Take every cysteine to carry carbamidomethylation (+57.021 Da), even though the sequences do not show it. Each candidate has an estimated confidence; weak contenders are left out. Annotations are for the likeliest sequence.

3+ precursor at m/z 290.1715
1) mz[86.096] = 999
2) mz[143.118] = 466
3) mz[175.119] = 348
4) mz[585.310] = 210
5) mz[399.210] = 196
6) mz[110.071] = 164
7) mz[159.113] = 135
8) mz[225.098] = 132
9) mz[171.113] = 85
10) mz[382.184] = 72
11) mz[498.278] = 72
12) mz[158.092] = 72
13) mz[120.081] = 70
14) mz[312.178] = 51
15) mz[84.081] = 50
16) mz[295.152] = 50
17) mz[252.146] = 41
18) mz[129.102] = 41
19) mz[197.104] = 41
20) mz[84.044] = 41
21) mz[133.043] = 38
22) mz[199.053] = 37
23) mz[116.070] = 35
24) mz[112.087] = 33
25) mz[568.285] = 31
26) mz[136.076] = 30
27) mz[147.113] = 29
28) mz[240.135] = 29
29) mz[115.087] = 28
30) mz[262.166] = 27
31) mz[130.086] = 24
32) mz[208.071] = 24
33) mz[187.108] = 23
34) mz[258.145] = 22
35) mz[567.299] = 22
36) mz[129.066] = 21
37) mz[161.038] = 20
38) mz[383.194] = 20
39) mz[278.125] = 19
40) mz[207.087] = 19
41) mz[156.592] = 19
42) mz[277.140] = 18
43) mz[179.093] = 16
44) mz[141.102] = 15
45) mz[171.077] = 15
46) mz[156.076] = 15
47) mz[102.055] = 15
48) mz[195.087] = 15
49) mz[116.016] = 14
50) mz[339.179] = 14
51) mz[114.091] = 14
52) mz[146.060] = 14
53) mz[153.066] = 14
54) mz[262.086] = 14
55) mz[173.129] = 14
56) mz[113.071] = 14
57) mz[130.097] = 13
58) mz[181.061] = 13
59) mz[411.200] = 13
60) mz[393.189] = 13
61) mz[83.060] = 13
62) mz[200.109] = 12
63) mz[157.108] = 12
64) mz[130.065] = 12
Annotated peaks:
- y1 +R, 175.119
- y2 +H, 312.178
- y2^2, 156.592
- y3 +S, 399.210
- y3^2, 200.109
- y4 +V, 498.278
- y5 +S, 585.310
- b2 +LG, 171.113
- y1-18, 157.108
- y1-17, 158.092
- y2-17, 295.152
- y3-17, 382.184
- y5-18, 567.299
- y5-17, 568.285
- a2, 143.118
- int. SV-28, 159.113
- int. SV, 187.108
- int. SH-28, 197.104
- int. SH-18, 207.087
- int. SH, 225.098
- int. GLS-18, 240.135
- int. GLS, 258.145
- int. SVSH, 411.200
- L/I immonium, 86.096
- H immonium, 110.071
- R-17 immonium, 112.087
Best hit: LGLSVSHR (99%)
Elemental formula: C37H65N13O11; Monoisotopic mass: 867.4926 Da; Error: +0.0 ppm; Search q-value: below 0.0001; Organism: Toxoplasma gondii; Observed mass: 867.493 Da

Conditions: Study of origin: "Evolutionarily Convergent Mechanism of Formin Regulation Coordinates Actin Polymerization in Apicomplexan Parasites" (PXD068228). The sample derives from Toxoplasma gondii ME49. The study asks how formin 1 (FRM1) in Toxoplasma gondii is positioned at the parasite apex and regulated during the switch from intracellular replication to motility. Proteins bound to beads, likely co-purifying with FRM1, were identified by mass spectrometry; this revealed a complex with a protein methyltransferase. Recorded for this sample: strain: ME49; extract: in-gel tryptic digest. enzyme=trypsin. These spectra were measured on Orbitrap Eclipse.